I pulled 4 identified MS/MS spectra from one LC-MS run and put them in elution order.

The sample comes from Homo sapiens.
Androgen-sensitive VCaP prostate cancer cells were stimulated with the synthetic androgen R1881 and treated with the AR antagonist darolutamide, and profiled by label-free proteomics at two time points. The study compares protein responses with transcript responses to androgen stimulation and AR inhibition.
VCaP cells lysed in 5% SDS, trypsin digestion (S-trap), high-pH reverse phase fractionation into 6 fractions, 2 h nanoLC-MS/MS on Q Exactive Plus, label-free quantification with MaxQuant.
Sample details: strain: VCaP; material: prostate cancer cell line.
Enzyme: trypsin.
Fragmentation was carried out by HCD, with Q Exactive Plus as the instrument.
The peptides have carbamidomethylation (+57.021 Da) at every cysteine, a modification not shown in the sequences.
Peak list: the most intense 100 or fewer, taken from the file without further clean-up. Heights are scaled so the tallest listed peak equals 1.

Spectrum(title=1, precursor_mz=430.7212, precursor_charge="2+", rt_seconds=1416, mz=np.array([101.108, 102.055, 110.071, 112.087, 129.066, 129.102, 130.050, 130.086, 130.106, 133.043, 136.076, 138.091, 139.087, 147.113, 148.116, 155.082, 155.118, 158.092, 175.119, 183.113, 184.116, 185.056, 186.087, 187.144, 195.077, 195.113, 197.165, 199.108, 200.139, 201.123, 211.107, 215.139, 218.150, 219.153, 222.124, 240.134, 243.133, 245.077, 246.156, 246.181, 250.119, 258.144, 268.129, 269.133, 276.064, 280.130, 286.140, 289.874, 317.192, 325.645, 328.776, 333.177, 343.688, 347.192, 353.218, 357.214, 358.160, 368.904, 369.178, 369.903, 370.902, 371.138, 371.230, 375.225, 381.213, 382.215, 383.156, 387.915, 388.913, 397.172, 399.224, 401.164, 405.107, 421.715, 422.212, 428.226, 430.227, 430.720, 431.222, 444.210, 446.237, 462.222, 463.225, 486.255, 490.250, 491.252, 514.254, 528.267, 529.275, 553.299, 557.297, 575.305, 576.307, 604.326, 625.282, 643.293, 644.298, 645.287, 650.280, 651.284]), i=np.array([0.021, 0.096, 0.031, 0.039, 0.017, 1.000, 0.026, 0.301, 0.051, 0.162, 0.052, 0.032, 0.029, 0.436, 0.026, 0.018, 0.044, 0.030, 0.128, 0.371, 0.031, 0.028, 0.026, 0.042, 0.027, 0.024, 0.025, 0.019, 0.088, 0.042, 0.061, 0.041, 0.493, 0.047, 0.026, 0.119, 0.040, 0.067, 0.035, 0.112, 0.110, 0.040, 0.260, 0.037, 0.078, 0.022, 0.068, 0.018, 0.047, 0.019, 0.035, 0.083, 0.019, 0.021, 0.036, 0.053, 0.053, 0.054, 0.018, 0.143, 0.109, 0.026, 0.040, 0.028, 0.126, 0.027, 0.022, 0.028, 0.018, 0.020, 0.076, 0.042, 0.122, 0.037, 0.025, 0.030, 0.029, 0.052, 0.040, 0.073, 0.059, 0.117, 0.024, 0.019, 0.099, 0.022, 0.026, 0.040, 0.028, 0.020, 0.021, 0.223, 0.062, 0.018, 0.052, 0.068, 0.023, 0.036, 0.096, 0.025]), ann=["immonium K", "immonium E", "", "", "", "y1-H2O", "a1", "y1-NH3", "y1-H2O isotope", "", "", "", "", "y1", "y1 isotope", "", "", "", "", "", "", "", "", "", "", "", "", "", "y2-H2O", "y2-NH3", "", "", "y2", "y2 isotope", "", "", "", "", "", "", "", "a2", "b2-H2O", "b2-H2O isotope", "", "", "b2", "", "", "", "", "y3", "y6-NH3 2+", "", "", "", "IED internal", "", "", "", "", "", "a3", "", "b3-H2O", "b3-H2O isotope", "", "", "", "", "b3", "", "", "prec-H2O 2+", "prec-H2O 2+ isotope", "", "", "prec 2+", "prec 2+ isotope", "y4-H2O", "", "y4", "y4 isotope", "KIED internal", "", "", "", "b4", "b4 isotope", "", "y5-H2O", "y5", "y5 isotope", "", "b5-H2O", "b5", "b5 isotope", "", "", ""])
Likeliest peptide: (+27.99)-EKIEDAK (0.85)

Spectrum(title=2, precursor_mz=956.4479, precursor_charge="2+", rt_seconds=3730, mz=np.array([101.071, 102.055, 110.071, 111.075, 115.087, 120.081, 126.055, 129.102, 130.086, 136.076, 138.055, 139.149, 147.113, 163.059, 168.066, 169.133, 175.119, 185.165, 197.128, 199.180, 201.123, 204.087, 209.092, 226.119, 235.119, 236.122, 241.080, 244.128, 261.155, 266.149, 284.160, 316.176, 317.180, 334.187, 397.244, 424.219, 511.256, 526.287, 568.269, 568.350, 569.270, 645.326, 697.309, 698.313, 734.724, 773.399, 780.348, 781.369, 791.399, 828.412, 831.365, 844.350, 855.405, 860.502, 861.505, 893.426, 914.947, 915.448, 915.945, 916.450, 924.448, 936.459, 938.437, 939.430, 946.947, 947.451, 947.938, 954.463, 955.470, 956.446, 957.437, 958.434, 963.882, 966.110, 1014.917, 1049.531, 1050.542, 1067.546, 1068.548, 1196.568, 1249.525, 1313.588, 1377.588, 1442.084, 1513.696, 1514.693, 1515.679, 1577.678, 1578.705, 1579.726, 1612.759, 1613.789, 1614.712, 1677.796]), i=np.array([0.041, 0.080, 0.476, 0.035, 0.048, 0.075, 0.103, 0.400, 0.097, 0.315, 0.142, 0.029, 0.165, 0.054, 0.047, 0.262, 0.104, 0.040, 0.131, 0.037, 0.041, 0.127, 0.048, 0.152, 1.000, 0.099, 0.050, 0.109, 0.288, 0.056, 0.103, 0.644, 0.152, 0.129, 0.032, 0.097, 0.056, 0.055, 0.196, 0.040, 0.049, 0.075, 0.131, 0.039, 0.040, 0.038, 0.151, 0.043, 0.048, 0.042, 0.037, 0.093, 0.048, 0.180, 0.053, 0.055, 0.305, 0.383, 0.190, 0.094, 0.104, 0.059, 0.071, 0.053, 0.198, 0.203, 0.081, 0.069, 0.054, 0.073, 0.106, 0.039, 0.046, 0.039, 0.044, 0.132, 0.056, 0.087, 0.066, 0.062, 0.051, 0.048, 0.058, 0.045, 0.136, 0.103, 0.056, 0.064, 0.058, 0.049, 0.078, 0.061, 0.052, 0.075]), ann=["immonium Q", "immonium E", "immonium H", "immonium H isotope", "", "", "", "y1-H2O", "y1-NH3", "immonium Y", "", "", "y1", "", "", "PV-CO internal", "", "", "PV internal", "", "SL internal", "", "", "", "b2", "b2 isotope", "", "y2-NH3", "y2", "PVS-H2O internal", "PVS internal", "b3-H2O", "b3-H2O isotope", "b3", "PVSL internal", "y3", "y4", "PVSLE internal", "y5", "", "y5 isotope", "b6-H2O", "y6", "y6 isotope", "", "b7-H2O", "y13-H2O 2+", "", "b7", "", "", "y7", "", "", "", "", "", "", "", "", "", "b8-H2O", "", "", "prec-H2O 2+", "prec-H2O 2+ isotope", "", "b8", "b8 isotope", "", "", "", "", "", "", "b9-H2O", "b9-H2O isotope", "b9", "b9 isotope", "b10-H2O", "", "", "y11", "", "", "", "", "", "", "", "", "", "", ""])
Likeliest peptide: HPVSLEQYLM(+15.99)EGSYNK picked at isotope +1 (0.90)

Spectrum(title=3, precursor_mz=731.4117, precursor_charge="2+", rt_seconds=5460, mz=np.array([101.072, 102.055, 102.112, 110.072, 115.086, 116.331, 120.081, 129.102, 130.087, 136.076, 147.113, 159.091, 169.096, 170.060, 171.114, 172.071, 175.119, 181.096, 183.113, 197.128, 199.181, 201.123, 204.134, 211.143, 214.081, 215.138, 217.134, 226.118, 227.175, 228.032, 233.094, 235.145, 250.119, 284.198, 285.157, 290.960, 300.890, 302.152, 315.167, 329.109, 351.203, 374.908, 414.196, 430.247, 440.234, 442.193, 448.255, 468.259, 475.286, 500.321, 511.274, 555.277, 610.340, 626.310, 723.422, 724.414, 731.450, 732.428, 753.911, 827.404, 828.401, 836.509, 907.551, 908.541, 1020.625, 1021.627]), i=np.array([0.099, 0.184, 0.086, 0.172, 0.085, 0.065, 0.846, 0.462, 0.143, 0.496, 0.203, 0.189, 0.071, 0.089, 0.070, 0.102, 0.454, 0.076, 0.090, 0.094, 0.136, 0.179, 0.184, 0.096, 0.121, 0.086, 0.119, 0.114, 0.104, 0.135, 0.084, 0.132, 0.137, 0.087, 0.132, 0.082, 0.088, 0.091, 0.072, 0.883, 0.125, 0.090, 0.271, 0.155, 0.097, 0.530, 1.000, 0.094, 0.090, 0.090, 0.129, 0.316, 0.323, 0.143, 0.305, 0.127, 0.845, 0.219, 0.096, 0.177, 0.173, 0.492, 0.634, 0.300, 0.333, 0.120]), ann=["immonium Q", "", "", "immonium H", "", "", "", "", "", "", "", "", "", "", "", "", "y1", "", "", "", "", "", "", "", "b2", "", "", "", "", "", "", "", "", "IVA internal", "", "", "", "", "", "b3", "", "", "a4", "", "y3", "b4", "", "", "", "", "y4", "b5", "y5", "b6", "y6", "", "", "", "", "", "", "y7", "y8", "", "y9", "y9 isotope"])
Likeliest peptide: (+27.99)-GQDLLALIVAQHR (0.90)

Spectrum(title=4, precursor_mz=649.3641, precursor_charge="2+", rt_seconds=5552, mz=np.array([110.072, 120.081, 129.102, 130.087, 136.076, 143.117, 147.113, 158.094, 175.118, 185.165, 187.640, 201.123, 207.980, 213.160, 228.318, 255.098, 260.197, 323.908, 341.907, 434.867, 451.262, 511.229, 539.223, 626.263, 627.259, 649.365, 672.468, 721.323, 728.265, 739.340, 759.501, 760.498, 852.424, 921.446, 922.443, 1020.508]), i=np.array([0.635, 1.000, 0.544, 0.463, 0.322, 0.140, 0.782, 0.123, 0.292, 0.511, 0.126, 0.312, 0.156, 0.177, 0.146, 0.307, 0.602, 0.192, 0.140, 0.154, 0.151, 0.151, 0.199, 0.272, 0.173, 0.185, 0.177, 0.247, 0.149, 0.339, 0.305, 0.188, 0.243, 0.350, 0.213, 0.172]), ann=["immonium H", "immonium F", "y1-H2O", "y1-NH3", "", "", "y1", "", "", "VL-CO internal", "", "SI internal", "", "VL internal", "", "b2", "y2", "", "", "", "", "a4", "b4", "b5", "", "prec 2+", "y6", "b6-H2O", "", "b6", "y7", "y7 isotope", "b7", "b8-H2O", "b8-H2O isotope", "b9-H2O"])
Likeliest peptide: (+27.99)-EPFHSILSVLK (0.90)